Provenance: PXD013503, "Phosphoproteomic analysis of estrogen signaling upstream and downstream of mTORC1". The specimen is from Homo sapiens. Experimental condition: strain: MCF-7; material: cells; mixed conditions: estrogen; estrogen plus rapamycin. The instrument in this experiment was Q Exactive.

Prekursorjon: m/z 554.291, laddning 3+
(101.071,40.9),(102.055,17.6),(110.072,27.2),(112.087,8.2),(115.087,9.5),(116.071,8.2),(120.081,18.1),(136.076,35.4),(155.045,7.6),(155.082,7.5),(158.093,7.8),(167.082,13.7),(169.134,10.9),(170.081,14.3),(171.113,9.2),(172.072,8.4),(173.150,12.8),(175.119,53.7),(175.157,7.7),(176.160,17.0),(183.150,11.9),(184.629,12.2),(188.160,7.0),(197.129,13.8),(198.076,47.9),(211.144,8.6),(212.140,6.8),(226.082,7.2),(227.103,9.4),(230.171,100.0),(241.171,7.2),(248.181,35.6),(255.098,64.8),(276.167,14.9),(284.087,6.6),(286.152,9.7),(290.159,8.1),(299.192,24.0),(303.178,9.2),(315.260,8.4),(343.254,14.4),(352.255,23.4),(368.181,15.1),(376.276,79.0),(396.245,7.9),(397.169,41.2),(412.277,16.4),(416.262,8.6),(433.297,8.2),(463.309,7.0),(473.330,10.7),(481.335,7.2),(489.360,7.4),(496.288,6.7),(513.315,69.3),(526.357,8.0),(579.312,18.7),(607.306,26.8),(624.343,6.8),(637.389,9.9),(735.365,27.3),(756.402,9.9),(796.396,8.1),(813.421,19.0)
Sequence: [TMT6plex]-S[Phospho]PLQLGNEPLQR 0.99
Chemical formula: C66[13C]4H119N19[15N]O24P; Theoretical neutral mass: 1659.8548 Da; Intensity explained: 42%; Protein's organism: Homo sapiens; Precursor neutral mass: 1659.851 Da; Order not shown by the fragments: P2-L3, N7-E8
Annotation: {"Imm-Q": 101.07, "Imm-E": 102.06, "Imm-R-NH3": 112.09, "y1-NH3+": 158.09, "y1+": 175.12, "whole tag": 230.17, "y2-NH3+": 286.15, "y2+": 303.18, "b2-H3PO4+": 396.25, "b1+": 397.17, "y3+": 416.26, "y4-NH3+": 496.29, "y4+": 513.32, "a3+": 579.31, "b3+": 607.31, "y5-H2O+": 624.34, "b4-H3PO4+": 637.39, "b4+": 735.37, "y6+": 756.40, "y7-NH3+": 796.40, "y7+": 813.42}